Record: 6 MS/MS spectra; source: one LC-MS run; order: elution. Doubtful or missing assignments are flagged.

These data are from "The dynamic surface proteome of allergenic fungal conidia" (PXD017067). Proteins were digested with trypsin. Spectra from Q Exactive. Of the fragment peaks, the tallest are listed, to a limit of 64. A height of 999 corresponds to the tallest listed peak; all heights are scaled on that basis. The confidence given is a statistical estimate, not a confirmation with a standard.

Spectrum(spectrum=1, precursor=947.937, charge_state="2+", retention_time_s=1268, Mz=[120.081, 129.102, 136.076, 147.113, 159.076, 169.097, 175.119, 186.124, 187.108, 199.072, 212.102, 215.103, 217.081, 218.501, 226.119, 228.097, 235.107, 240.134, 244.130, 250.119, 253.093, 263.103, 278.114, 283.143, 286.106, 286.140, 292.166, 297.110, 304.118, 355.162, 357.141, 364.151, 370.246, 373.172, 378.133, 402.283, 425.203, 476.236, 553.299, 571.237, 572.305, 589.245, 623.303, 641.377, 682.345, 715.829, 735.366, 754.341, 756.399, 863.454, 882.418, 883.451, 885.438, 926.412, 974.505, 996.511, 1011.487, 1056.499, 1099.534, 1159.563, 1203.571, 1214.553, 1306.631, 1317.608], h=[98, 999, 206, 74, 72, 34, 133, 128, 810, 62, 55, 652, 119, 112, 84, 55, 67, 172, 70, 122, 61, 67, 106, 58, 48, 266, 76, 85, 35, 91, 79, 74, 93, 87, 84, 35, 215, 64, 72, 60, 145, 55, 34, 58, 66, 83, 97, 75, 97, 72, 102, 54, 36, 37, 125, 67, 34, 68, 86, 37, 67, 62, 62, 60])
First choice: NYGTAANGGDGEWAEKVR
Match probability: 0.70
Competing matches: none in contention
Neutral mass: 1893.859 Da
Fragment matches: 175.119 (y1) | 402.283 (y3) | 974.505 (y8) | 1203.571 (y11) | 1317.608 (y12) | 278.114 (b2) | 250.119 (a2) | 136.076 (immonium Y)

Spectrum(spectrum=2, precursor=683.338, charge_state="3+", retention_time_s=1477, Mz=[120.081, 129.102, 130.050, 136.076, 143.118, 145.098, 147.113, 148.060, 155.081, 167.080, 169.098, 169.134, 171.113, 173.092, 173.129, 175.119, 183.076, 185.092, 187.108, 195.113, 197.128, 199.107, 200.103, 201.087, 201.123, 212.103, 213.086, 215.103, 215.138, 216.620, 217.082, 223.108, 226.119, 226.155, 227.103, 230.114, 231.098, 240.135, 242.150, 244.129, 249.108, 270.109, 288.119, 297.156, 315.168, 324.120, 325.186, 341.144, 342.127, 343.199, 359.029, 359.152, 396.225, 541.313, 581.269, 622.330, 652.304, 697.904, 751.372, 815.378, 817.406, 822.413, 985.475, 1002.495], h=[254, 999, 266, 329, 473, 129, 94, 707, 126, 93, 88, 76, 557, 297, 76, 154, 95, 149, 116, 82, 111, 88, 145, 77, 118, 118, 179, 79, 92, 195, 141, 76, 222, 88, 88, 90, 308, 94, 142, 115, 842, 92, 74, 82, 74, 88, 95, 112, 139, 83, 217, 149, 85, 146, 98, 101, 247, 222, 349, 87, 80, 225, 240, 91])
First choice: VAATAAHEAYKTATDVAQTE
Match probability: 0.90
Competing matches: none in contention
Mods: none
Neutral mass: 2046.992 Da
Termini: one end was not made by the enzyme
Fragment matches: 148.060 (y1) | 249.108 (y2) | 171.113 (b2) | 242.150 (b3) | 343.199 (b4) | 622.330 (b7) | 751.372 (b8) | 822.413 (b9) | 985.475 (b10) | 130.050 (y1-H2O) | 231.098 (y2-H2O) | 359.152 (y3-H2O) | 325.186 (b4-H2O) | 396.225 (b5-H2O) | 143.118 (a2) | 145.098 (internal AT-CO) | 155.081 (internal AT-H2O) | 173.092 (internal AT) | 183.076 (internal EA-H2O) | 187.108 (internal DV-CO) | 200.103 (internal AQ) | 201.087 (internal EA) | 212.103 (internal QT-H2O) | 215.103 (internal DV) | 217.082 (internal TD) | 226.119 (internal AAT-H2O) | 230.114 (internal QT) | 244.129 (internal AAT) | 270.109 (internal ATD-H2O) | 288.119 (internal ATD) | 315.168 (internal AATA) | 136.076 (immonium Y)

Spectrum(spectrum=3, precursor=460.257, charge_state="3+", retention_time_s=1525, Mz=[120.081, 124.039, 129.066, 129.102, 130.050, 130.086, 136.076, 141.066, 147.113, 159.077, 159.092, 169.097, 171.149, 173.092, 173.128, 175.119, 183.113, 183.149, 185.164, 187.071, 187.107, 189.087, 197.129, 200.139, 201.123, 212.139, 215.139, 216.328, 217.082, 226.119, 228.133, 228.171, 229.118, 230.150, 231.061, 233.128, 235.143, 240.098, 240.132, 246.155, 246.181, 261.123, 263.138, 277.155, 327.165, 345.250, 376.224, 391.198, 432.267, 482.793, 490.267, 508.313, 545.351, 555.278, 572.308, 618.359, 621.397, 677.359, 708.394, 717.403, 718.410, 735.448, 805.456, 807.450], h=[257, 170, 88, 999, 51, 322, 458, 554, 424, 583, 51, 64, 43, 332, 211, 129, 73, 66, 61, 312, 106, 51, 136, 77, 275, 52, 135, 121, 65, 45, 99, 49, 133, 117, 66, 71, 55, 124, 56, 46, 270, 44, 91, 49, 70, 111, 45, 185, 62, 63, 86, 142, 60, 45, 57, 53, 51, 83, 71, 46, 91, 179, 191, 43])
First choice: GEIDTKNLYVVK
Match probability: 0.99
Competing matches: none in contention
Mods: none
Source protein: Plectin/eS10 N-terminal domain-containing protein (AA0117_g8735, A0A177E2H6)
Location: 33-44
Neutral mass: 1377.749 Da
Termini: one end was not made by the enzyme
Fragment matches: 147.113 (y1) | 246.181 (y2) | 345.250 (y3) | 173.128 (y3^2) | 508.313 (y4) | 621.397 (y5) | 432.267 (y7^2) | 482.793 (y8^2) | 187.071 (b2) | 129.102 (y1-H2O) | 130.086 (y1-NH3) | 228.171 (y2-H2O) | 718.410 (y6-NH3) | 159.077 (a2) | 376.224 (internal LYV) | 391.198 (internal NLY) | 490.267 (internal NLYV) | 136.076 (immonium Y)

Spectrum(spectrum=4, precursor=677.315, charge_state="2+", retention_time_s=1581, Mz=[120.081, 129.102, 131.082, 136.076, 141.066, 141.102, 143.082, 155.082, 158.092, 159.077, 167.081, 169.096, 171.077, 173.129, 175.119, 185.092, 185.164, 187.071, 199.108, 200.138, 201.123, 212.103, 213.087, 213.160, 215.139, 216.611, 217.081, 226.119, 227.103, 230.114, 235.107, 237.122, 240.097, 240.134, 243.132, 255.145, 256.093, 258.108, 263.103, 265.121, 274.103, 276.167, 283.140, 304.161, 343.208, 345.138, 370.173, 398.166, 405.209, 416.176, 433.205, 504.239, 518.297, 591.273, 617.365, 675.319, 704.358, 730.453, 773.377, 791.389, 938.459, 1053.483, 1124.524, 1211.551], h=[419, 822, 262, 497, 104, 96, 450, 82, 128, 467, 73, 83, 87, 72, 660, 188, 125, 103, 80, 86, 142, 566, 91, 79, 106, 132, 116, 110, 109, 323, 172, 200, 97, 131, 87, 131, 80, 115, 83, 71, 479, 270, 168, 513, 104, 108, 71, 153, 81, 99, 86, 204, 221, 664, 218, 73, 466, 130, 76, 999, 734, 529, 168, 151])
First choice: AASADFSLSAEER
Match probability: 0.99
Competing matches: none in contention
Mods: none
Source protein: Profilin (AA0117_g692, A0A177DVN9)
Location: 32-44
Neutral mass: 1352.615 Da
Termini: one end was not made by the enzyme
Fragment matches: 175.119 (y1) | 304.161 (y2) | 433.205 (y3) | 504.239 (y4) | 591.273 (y5) | 704.358 (y6) | 791.389 (y7) | 938.459 (y8) | 1053.483 (y9) | 1124.524 (y10) | 1211.551 (y11) | 143.082 (b2) | 230.114 (b3) | 416.176 (b5) | 158.092 (y1-NH3) | 773.377 (y7-H2O) | 212.103 (b3-H2O) | 283.140 (b4-H2O) | 398.166 (b5-H2O) | 131.082 (internal AS-CO) | 141.066 (internal AS-H2O) | 159.077 (internal AS) | 173.129 (internal SL-CO) | 187.071 (internal AD) | 201.123 (internal SL) | 235.107 (internal FS) | 256.093 (internal SAD-H2O) | 263.103 (internal DF) | 274.103 (internal SAD) | 345.138 (internal ASAD) | 120.081 (immonium F)

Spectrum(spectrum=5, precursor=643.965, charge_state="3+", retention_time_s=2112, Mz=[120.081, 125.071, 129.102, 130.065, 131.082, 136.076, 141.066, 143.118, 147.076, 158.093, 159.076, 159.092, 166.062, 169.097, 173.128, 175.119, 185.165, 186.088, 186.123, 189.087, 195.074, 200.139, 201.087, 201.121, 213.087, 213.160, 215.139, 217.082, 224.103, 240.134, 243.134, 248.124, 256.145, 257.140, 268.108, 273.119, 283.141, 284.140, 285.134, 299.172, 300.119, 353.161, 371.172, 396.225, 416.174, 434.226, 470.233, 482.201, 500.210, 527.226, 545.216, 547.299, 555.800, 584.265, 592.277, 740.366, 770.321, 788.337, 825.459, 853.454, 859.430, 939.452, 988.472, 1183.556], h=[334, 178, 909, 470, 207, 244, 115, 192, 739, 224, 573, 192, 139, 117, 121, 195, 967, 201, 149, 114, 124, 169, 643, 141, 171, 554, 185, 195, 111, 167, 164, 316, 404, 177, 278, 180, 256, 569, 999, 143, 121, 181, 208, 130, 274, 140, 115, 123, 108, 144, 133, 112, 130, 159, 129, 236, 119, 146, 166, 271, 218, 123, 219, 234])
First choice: FHMEKDPANIPWSETGA
Match probability: 0.90
Competing matches: none in contention
Mods: none
Neutral mass: 1928.873 Da
Termini: one end was not made by the enzyme
Fragment matches: 147.076 (y2) | 248.124 (y3) | 285.134 (b2) | 416.174 (b3) | 545.216 (b4) | 788.337 (b6) | 1183.556 (b10) | 592.277 (b10^2) | 770.321 (b6-H2O) | 527.226 (b9-NH3^2) | 257.140 (a2) | 283.141 (internal PAN) | 299.172 (internal ANI) | 353.161 (internal PWS-H2O) | 371.172 (internal PWS) | 396.225 (internal PANI) | 500.210 (internal PWSE) | 120.081 (immonium F) | 159.092 (immonium W)

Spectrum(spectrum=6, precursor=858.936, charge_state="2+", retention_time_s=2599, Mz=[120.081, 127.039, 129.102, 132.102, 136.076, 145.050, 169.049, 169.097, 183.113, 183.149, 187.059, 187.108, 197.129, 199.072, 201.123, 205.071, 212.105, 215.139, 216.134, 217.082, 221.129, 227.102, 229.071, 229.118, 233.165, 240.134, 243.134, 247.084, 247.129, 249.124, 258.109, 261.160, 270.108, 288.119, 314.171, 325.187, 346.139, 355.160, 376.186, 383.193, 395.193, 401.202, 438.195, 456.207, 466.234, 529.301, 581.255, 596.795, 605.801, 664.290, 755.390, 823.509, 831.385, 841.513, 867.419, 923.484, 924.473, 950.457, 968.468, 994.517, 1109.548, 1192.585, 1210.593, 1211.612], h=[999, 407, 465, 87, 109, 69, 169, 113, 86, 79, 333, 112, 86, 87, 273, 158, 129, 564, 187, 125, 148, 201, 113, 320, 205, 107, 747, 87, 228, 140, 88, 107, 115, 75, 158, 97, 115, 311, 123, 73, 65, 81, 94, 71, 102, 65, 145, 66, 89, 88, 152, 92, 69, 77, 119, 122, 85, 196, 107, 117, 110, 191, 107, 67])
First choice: LEASKPEPAADTFLDL
Match probability: 0.99
Competing matches: none in contention
Mods: none
Source protein: 60S ribosomal protein (AA0117_g3753, A0A177DWF9)
Location: 352-367
Neutral mass: 1715.857 Da
Termini: one end was not made by the enzyme
Fragment matches: 132.102 (y1) | 247.129 (y2) | 243.134 (b2) | 314.171 (b3) | 401.202 (b4) | 529.301 (b5) | 755.390 (b7) | 923.484 (b9) | 994.517 (b10) | 1109.548 (b11) | 1210.593 (b12) | 605.801 (b12^2) | 229.118 (y2-H2O) | 383.193 (b4-H2O) | 1192.585 (b12-H2O) | 596.795 (b12-H2O^2) | 215.139 (a2) | 169.097 (internal PA) | 199.072 (internal DT-H2O) | 216.134 (internal SK) | 217.082 (internal DT) | 221.129 (internal TF-CO) | 227.102 (internal PE) | 233.165 (internal FL-CO) | 240.134 (internal PAA) | 249.124 (internal TF) | 258.109 (internal AAD) | 261.160 (internal FL) | 270.108 (internal EAS-H2O) | 288.119 (internal EAS) | 355.160 (internal PAAD) | 376.186 (internal FLD) | 395.193 (internal PEPA) | 456.207 (internal PAADT) | 581.255 (internal PEPAAD) | 120.081 (immonium F)